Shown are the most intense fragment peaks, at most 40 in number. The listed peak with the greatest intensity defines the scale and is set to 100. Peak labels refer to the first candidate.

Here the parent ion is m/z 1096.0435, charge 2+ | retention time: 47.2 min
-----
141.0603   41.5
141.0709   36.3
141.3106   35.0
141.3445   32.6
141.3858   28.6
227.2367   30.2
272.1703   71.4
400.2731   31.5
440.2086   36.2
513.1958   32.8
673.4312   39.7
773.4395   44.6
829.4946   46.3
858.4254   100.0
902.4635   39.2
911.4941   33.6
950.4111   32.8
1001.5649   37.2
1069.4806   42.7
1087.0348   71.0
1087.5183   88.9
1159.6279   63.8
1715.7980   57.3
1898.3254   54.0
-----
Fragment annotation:
y17++	858.4254
parent-NH3++	1087.5183
y2	272.1703
parent-H2O++	1087.0348
y12	1159.6279
y8	829.4946
y10	1001.5649
y3	400.2731
First choice: LSSTSPENSESAATASASLKPR
Chance of being right: 90%
Modifications: none; Molecular formula: C89H151N27O37; Monoisotopic mass: 2190.0764 Da; Precursor mass error: -1.8 ppm; Share of listed intensity explained: 45%; Precursor neutral mass: 2190.072 Da

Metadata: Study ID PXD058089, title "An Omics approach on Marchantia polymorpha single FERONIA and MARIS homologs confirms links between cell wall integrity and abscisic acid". The sample derives from Marchantia polymorpha. Conditions of this sample: run type: fraction series; material: thallus with rhizoids; pooled conditions: Tak-1, Tak-2, Mpfer-1, Mpmri-1; extract: strong cation exchange fractionation; fraction: SCX fraction 7. Proteolysis was carried out with trypsin. The instrument was Q Exactive Plus, and the fragmentation method was HCD.